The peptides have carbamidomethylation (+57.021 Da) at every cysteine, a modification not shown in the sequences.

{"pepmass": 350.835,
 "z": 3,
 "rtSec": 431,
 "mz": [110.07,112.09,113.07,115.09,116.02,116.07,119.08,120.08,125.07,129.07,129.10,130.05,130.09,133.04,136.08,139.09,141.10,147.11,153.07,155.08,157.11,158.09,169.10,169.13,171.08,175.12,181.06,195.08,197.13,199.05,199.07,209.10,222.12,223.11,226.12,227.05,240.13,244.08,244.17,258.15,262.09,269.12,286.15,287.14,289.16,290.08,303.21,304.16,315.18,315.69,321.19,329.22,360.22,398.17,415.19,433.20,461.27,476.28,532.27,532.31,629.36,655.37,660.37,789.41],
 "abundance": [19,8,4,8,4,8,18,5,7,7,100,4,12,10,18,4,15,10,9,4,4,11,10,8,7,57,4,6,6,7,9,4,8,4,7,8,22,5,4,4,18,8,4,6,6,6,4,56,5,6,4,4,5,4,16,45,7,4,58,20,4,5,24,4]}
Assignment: TCEKVEER, probability 99%
Mods: only the fixed ones | Molecular formula: C41H71N13O17S | Theoretical neutral mass: 1049.4812 Da | Backbone bonds with an ion: 6 of 7 | Residues the ladder does not order: T1-C2
Peak identities: immonium R-NH3 at 112.09 | immonium C(cam) at 133.04 | y1-H2O at 157.11 | y1-NH3 at 158.09 | y1 at 175.12 | b2-H2O at 244.08 | b2 at 262.09 | y2-H2O at 286.15 | y2-NH3 at 287.14 | y2 at 304.16 | y3-H2O at 415.19 | y3 at 433.20 | y4 at 532.27 | y5 at 660.37 | y6 at 789.41

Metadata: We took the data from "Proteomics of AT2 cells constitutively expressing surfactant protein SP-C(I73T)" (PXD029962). The biological material was derived from Mus musculus. The sample: strain: C57BL/6J; material: isolated lung alveolar type 2 cells; genotype: Sftpc I73T knock-in (I73T/CreERT). enzyme=trypsin. Mass spectrometer Q Exactive HF, fragmentation HCD.